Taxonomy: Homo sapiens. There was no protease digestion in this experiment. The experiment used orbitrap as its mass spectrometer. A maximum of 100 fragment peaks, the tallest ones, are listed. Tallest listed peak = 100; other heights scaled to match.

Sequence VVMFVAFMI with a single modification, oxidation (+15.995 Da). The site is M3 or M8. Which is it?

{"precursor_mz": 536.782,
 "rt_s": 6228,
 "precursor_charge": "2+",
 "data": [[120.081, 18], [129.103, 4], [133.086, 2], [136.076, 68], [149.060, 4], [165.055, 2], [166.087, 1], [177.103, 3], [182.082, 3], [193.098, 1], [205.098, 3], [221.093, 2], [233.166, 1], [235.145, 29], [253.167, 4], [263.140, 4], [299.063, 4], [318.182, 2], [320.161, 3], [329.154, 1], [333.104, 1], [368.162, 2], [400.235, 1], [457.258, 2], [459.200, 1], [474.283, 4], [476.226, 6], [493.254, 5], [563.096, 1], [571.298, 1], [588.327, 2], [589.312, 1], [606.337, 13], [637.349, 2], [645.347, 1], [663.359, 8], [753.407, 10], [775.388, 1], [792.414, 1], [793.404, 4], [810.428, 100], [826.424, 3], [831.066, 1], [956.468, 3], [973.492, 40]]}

The ion evidence from b(4) at 493.254, b(6) at 663.359 and b(7) at 810.428 matches a modified M3 and not a modification on M8. The modification is placed on M3, which gives VVM[+15.9949]FVAFMI.

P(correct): 0.98
Explained peaks: 120.081 (imm F) | 263.140 (y(2)) | 318.182 (a(3)) | 493.254 (b(4)) | 645.347 (b(6)-H2O) | 663.359 (b(6)) | 792.414 (b(7)-H2O) | 810.428 (b(7)) | 973.492 (y(8))